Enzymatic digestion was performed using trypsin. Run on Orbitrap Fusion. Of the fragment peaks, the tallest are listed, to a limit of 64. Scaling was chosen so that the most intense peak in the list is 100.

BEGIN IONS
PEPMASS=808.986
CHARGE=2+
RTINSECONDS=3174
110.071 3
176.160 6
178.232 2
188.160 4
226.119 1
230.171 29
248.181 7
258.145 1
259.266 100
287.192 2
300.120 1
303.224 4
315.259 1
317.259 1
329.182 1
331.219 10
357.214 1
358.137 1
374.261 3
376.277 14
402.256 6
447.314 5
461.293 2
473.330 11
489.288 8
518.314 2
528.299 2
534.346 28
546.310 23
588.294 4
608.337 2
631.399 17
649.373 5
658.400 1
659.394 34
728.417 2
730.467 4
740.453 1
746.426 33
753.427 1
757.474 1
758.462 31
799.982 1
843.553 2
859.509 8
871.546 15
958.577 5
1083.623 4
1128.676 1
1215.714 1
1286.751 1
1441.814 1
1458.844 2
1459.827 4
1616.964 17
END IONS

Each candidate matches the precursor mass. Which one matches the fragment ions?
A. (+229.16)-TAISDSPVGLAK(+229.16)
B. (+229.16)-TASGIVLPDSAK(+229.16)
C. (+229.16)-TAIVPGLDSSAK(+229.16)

B, that is, (+229.16)-TASGIVLPDSAK(+229.16).

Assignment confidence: secure
Ions assigned:
230.171,whole tag
258.145,internal SGI
300.120,internal PDS
303.224,a1
329.182,internal ASGI
331.219,b1
357.214,internal SGIV
374.261,a2
376.277,y1
402.256,b2
447.314,y2
461.293,a3
489.288,b3
518.314,a4
528.299,b4-H2O
534.346,y3
546.310,b4
631.399,a5
649.373,y4
659.394,b5
728.417,y5-H2O
730.467,a6
740.453,b6-H2O
746.426,y5
758.462,b6
799.982,p-H2O 2+
843.553,a7
859.509,y6
871.546,b7
958.577,y7
1083.623,b9
1128.676,y9
1215.714,y10
1286.751,y11
1616.964,p